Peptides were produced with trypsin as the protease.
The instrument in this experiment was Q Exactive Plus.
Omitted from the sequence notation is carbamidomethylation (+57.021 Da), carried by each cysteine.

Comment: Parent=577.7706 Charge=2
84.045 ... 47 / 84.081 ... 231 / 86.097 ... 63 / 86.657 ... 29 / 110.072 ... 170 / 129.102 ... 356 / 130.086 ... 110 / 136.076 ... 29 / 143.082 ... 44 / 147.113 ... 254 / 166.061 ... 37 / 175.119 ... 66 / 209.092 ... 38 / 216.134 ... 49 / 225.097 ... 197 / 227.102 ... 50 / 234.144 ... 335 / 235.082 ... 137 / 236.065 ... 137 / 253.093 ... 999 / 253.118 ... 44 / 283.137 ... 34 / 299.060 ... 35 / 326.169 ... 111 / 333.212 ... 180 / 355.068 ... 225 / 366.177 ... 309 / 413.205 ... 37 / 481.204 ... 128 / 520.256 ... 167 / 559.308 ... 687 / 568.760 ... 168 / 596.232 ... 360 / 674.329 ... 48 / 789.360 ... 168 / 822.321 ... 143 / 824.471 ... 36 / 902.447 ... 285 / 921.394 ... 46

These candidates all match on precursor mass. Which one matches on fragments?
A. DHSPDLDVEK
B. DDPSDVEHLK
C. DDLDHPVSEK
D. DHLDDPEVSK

D, which is DHLDDPEVSK. Matched b and y ions stand at 4 for A, 2 for B, 4 for C and 14 for D.

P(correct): 0.99
Fragment annotation:
ion	m/z
immonium E-H2O	84.045
immonium K-NH3	84.081
immonium L/I	86.097
immonium H	110.072
y1-H2O	129.102
y1-NH3	130.086
y1	147.113
int PE-H2O	209.092
y2-H2O	216.134
a2	225.097
int PE	227.102
y2	234.144
b2-H2O	235.082
b2	253.093
int PEV	326.169
y3	333.212
b3	366.177
int PEVS	413.205
b4	481.204
y9++	520.256
y5	559.308
prec-H2O++	568.760
b5	596.232
y6	674.329
y7	789.360
b7	822.321
y8	902.447
b8	921.394